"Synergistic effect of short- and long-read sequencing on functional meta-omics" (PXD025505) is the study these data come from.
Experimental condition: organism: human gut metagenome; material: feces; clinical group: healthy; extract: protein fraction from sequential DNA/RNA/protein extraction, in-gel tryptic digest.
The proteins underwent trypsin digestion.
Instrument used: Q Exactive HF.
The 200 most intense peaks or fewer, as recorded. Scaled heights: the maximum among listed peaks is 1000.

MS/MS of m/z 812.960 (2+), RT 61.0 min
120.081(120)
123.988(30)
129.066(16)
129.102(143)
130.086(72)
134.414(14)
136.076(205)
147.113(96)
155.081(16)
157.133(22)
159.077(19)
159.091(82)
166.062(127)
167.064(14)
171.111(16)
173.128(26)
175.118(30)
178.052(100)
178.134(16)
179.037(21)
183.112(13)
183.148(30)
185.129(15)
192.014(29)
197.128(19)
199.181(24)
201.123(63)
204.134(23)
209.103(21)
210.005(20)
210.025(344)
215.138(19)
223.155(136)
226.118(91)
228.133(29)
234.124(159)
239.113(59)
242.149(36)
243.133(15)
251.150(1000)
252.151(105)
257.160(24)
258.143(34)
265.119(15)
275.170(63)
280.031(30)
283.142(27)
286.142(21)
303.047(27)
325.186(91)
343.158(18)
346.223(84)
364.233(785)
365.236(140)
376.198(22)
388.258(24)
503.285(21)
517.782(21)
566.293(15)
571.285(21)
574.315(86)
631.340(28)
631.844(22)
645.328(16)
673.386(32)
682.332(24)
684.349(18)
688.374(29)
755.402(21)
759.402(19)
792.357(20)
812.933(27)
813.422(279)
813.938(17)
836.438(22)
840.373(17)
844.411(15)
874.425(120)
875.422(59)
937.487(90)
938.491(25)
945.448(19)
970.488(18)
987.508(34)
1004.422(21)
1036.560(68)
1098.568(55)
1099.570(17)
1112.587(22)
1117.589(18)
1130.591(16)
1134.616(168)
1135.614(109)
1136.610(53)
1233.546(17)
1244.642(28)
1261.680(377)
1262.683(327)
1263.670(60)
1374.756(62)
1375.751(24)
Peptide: LHLPQVTYVADIQK (confidence 99%)
Mods: none
Elemental formula: C75H121N19O21
Monoisotopic mass: 1623.8984 Da
Backbone bonds with an ion: 11 of 13
Residues the ladder does not order: L1-H2, P4-Q5
Peak identities: b2 at 251.150, b3 at 364.233, y11 at 1261.680, y11+i at 1262.683, Imm-Y at 136.076, y1-18 at 129.102, b3+i at 365.236, a2 at 223.155, b2+i at 252.151, y1 at 147.113, int. PQ at 226.118, int. PQV at 325.186, y8 at 937.487, y5 at 574.315, b3-18 at 346.223, y1-17 at 130.086, y9 at 1036.560, int. VT at 201.123, y2 at 275.170, y12 at 1374.756, int. IQ at 242.149, y2-17 at 258.143, y6 at 673.386, int. QV at 228.133, y11^2 at 631.340, y11-17 at 1244.642, int. VT-28 at 173.128, y8+i at 938.491, y3 at 388.258, y12+i at 1375.751, y2-18 at 257.160, y7 at 836.438, y11^2+i at 631.844, b9-17^2 at 517.782, y4 at 503.285, int. VA at 171.111, int. TY at 265.119, int. VT-18 at 183.112